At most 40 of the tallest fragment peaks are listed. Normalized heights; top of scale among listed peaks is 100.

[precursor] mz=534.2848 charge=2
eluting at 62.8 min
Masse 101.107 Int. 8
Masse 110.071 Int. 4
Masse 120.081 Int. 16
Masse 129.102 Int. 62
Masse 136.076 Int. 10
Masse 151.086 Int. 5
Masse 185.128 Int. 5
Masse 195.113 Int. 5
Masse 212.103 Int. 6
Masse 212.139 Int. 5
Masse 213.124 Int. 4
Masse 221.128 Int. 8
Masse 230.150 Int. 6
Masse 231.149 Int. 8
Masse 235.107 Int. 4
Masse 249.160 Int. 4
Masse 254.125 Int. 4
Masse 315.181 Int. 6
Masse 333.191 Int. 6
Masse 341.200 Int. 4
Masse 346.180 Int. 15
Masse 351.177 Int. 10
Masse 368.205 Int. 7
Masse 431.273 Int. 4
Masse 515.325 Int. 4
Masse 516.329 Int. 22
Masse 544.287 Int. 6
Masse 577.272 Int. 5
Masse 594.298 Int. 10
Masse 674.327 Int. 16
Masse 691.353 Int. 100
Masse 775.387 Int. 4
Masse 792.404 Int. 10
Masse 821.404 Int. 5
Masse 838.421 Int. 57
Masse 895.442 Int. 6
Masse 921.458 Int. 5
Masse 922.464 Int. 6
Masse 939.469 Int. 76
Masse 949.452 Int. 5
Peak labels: a1 (101.107) | immonium F (120.081) | int. PN (212.103) | b2-H2O (212.139) | b2-NH3 (213.124) | b2 (230.150) | y6++ (346.180) | int. PNR (368.205) | y5-NH3 (577.272) | y5 (594.298) | y6-NH3 (674.327) | y6 (691.353) | y7 (838.421) | y8-H2O (921.458) | y8-H2O iso1 (922.464) | y8 (939.469)
Best candidate: KTFPNRTGF (99%)
Modifications: none
Explained intensity: 62%
Bond coverage: 4 of 8
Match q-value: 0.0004
Residues whose order the peaks leave open: N5-F9

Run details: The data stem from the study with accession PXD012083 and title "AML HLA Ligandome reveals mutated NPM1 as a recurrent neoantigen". The sample was sourced from Homo sapiens. The sample: material: peripheral blood mononuclear cells; clinical group: acute myeloid leukemia; extract: HLA-bound peptides (immunoprecipitation). Take into account that no protease digestion was applied to these peptides. Fragment ions were generated by HCD.